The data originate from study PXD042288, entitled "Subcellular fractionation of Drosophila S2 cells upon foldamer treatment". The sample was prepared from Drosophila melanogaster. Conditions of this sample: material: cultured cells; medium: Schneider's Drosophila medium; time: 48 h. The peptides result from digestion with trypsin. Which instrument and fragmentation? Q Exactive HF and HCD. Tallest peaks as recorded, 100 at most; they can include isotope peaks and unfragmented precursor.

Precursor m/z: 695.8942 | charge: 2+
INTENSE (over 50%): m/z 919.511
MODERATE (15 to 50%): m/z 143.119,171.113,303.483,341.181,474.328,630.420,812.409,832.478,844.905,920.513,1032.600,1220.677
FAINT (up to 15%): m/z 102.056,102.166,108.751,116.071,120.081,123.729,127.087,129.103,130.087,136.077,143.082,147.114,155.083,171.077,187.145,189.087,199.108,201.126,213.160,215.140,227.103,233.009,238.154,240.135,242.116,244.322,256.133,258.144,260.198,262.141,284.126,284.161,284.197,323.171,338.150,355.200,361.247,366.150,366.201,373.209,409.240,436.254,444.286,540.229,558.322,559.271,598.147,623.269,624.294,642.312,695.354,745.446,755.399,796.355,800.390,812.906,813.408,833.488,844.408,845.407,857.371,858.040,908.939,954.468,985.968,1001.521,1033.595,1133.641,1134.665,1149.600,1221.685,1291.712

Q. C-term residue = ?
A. Lysine (K)

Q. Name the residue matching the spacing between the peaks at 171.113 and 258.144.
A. The residue matching the gap of 87.031 is serine (S), residue mass 87.032.

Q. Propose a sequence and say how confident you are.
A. VASTLSSDGVLTIK
Probability correct: 0.99

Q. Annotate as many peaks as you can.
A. y1 = 147.114, y2 = 260.198, y3 = 361.247, y4 = 474.328, y6 = 630.420, y7 = 745.446, y8 = 832.478, y9 = 919.511, y10 = 1032.600, y11 = 1133.641, y12 = 1220.677, y13 = 1291.712, b2 = 171.113, b3 = 258.144, y1-H2O = 129.103, y1-NH3 = 130.087, y11-H2O 2+ = 558.322, b3-H2O = 240.135, b4-H2O = 341.181, a2 = 143.119, int(ST-H2O) = 171.077, int(TL-CO) = 187.145, int(ST) = 189.087, int(LS) = 201.126, int(VL) = 213.160, int(TL) = 215.140, int(ASTL) = 373.209, y8 M+1 = 833.488, y9 M+1 = 920.513, y10 M+1 = 1033.595, y12 M+1 = 1221.685